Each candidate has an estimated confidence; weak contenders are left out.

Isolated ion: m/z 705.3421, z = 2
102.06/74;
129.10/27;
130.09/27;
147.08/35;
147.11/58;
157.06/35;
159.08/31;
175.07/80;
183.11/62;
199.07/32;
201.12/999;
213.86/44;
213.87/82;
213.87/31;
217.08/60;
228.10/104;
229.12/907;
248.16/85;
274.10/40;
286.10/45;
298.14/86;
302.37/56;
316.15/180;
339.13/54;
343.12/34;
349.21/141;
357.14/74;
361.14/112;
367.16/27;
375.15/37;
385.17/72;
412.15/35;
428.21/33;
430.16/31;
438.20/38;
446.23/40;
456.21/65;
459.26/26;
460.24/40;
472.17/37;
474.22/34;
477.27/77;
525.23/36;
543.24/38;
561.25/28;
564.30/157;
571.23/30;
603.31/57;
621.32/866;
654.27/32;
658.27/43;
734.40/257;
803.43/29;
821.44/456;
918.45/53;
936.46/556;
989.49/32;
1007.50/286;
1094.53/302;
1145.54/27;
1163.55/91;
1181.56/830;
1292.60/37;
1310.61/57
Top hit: VESSADSIGSQTTK
Confidence in the match: 0.99
Modifications: none; Molecular formula: C56H96N16O26; Monoisotopic mass: 1408.6682 Da; Error: +1.0 ppm; Cleavages seen: 13 of 13; Residues whose order the peaks leave open: none
Ion assignments: y1 147.11, y2 248.16, y3 349.21, y4 477.27, y5 564.30, y6 621.32, y7 734.40, y8 821.44, y9 936.46, y10 1007.50, y11 1094.53, y12 1181.56, y13 1310.61, b2 229.12, b3 316.15, b5 474.22, y1-18 129.10, y1-17 130.09, y4-18 459.26, y4-17 460.24, y6-18 603.31, y8-18 803.43, y9-18 918.45, y10-18 989.49, y12-18 1163.55, y13-18 1292.60, b3-18 298.14, b4-18 385.17, b5-18 456.21, b6-18 571.23, b7-18 658.27, a2 201.12, a5 446.23, int SS-28 147.08, int SS-18 157.06, int SA 159.08, int SS 175.07, int ES-18 199.07, int ES 217.08, int SAD 274.10, int SSAD 361.14, int ESSA 375.15, imm. E 102.06

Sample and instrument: The sample analysed here came from Legionella pneumophila. The proteins were cleaved with trypsin. Spectra from Q Exactive, fragmentation method HCD.